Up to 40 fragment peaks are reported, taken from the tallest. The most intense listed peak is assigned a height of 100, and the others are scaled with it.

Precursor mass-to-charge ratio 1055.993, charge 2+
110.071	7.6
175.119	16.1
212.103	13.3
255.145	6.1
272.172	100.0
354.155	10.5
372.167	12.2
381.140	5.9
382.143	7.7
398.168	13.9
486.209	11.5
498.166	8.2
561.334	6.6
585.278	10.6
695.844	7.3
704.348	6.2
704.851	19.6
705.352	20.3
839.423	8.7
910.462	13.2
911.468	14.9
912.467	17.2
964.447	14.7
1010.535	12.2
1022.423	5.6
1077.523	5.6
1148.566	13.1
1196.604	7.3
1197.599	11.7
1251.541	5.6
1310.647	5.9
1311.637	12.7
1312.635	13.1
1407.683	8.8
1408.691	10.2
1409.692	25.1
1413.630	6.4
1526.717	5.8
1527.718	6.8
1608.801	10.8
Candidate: SFHNVNTYAIGTYAANDPR
Estimated confidence: 90%
Modifications: none
Theoretical neutral mass: 2109.9868 Da
Matched intensity: 50%
Bonds covered: 9 of 18
Observed mass: 2109.971 Da
Fragment annotation: 175.119 y1 | 272.172 y2 | 964.447 y9 | 1077.523 y10 | 1148.566 y11 | 1311.637 y12 | 1526.717 y14 | 372.167 b3 | 486.209 b4 | 585.278 b5 | 255.145 y2-NH3 | 354.155 b3-H2O | 398.168 internal ANDP | 110.071 H immonium | 1312.635 y12 M+1 | 1527.718 y14 M+1

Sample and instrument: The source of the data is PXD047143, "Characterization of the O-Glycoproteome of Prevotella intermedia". Sample origin: Prevotella intermedia ATCC 25611 = DSM 20706. Sample conditions: strain: ATCC 25611. Proteolysis was carried out with trypsin. MS used: Orbitrap Fusion Lumos.